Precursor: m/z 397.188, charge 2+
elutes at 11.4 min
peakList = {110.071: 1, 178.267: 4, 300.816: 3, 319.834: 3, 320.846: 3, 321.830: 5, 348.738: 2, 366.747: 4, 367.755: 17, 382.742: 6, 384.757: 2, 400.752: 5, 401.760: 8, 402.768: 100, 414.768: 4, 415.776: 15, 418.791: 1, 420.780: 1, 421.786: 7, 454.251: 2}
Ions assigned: 454.251 -> y4; 110.071 -> imm. H
Possible peptides: {"DSHHAAR": "low"}
Observed mass: 792.361 Da

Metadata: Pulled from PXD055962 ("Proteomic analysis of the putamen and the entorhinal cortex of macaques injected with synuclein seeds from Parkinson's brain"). Sample details: organism: Papio (baboon). The digest was prepared with trypsin. Mass spectrometer: Orbitrap Fusion Lumos. Fragmentation method: HCD.